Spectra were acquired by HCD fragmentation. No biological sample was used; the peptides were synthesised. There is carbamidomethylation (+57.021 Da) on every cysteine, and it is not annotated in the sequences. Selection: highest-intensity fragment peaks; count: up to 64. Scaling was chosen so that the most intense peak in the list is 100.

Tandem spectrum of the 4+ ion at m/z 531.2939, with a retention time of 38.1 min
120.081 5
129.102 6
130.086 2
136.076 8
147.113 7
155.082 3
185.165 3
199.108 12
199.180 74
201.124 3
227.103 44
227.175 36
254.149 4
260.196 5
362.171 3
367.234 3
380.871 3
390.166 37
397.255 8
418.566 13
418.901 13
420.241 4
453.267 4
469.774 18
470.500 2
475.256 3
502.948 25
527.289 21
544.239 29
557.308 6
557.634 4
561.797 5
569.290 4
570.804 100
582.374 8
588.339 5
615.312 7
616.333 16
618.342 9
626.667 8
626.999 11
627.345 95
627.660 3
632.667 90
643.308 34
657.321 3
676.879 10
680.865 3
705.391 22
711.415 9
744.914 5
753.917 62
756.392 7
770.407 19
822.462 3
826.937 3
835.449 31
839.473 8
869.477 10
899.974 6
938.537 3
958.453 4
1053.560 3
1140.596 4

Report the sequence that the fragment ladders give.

The 4+ precursor ion, m/z 531.2939, has neutral mass 2121.146 Da.

With water plus a proton (19.018) as the starting point, the y ladder from the C-terminus reads:
y1 147.113: +128.095 = K
y2 260.196: +113.083 = L/I
y3 397.255: +137.059 = H
y5 582.374: +185.119 = a gap that fits G + K (order open)
y6 711.415: +129.041 = E
y7 839.473: +128.058 = Q
y8 938.537: +99.064 = V
y9 1053.560: +115.023 = D
y10 1140.596: +87.036 = S
End of the y ladder to MH+: 981.56 = an unassigned stretch

Reading the b ions from the N-terminus, with a proton (1.007) as the start:
b2 227.175: +226.168 = a mass that would fit L/I + L/I
b4 453.267: +226.092 = a gap that fits E + P (order open)
b5 616.333: +163.066 = Y
b7 770.407: +154.074 = a gap that fits G + P (order open)
b8 869.477: +99.070 = V

Joining the ladders at b 869.477 and y 1140.596: 113.09 = L/I

The steps fix {226.168}{226.092}Y{154.074}VLSDVQE{185.119}HLK, where a mass stands for residues that they leave open. L stands for leucine or isoleucine, which have the same mass.

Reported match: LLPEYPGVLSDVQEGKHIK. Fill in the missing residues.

226.168: LL, 226.168 by calculation
226.092: PE, 226.095 by calculation
154.074: PG, 154.074 by calculation
185.119: GK, 185.116 by calculation
The whole peptide comes to 2121.147 Da, against 2121.146 measured.

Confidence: 0.99
Identified fragments: [(147.113, "y1"), (260.196, "y2"), (397.255, "y3"), (582.374, "y5"), (711.415, "y6"), (839.473, "y7"), (420.241, "y7++"), (938.537, "y8"), (469.774, "y8++"), (1053.560, "y9"), (527.289, "y9++"), (1140.596, "y10"), (570.804, "y10++"), (380.871, "y10+++"), (627.345, "y11++"), (418.566, "y11+++"), (676.879, "y12++"), (705.391, "y13++"), (753.917, "y14++"), (502.948, "y14+++"), (835.449, "y15++"), (899.974, "y16++"), (632.667, "y17+++"), (227.175, "b2"), (453.267, "b4"), (616.333, "b5"), (770.407, "b7"), (869.477, "b8"), (129.102, "y1-H2O"), (130.086, "y1-NH3"), (561.797, "y10-H2O++"), (618.342, "y11-H2O++"), (744.914, "y14-H2O++"), (826.937, "y15-NH3++"), (199.180, "a2"), (588.339, "a5"), (155.082, "internal PG"), (199.108, "internal PE-CO"), (201.124, "internal LS"), (227.103, "internal PE"), (254.149, "internal PGV"), (367.234, "internal PGVL"), (390.166, "internal PEY"), (544.239, "internal PEYPG"), (569.290, "internal PGVLSD"), (643.308, "internal PEYPGV"), (136.076, "imm. Y"), (418.901, "y11+++ 13C")]